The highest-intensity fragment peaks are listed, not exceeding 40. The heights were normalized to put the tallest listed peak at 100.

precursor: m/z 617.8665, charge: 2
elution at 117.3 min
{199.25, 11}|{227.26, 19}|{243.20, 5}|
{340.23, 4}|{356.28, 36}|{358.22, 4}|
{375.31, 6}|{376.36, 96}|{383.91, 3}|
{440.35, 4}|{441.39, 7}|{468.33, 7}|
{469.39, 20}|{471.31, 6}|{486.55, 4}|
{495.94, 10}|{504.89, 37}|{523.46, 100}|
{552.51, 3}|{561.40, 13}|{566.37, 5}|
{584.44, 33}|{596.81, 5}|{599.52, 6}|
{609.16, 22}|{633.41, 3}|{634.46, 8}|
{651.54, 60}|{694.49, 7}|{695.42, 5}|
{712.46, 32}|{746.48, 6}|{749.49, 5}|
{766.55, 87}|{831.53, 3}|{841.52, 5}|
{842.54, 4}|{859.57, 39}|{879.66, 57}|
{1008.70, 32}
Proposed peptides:
  ILELDQFK(+229.16) [99%]
Calculated mass: 1233.7172 Da | Intensity explained: 92% | Bonds covered: 7 of 7 | Source protein: X-ray repair cross-complementing protein 6 (XRCC6, P12956) | Location: 116-123 | Order not fixed by the main ion series: none
Peak assignments:
376.36  y1
523.46  y2
651.54  y3
766.55  y4
383.91  y4²⁺
879.66  y5
440.35  y5²⁺
1008.70  y6
504.89  y6²⁺
561.40  y7²⁺
227.26  b2
356.28  b3
469.39  b4
584.44  b5
712.46  b6
859.57  b7
633.41  y3-H2O
634.46  y3-NH3
749.49  y4-NH3
495.94  y6-H2O²⁺
552.51  y7-H2O²⁺
566.37  b5-H2O
694.49  b6-H2O
841.52  b7-H2O
199.25  a2
441.39  a4
831.53  a7
609.16  p-H2O²⁺

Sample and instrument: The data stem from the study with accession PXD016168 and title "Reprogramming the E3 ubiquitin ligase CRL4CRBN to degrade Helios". The sample originates from Homo sapiens. Recorded for this sample: run type: fraction series; strain: Jurkat; material: cells; health: T-cell acute lymphoblastic leukemia cell line; time: 4 hours; tmt channels: vehicle (DMSO) x3, ALV1 1 µM, ALV2 1 µM; fraction: 20. Enzyme used for proteolysis: trypsin. Instrument: Orbitrap Fusion Lumos (fragmentation by CID). Fragment tolerance: 0.5 m/z.